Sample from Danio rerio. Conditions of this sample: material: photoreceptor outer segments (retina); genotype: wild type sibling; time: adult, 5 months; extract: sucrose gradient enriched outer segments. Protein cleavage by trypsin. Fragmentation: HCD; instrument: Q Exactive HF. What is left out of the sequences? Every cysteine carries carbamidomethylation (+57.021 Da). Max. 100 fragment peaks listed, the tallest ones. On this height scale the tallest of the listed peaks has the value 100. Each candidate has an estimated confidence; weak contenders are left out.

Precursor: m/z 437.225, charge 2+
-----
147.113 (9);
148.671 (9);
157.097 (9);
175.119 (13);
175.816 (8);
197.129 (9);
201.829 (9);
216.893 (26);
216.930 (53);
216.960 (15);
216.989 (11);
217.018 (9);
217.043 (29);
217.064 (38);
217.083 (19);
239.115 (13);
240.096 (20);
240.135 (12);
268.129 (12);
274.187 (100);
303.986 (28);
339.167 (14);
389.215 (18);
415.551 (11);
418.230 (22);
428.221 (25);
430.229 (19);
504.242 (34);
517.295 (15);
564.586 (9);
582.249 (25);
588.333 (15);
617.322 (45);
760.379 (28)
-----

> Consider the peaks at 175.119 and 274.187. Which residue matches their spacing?
Taking the difference yields 99.068, in agreement with valine (V), residue mass 99.068.

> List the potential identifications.
QQLDDVR (firm)

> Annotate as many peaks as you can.
y1 at 175.12, b2-H2O at 239.12, b2-NH3 at 240.10, y2 at 274.19, y3 at 389.22, precursor-H2O++ at 428.22, y4 at 504.24, b5-H2O at 582.25, y5 at 617.32

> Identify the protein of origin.
Protein RUFY3 isoform X1 (rufy3, A0AC58JIY8), residues 449 to 455.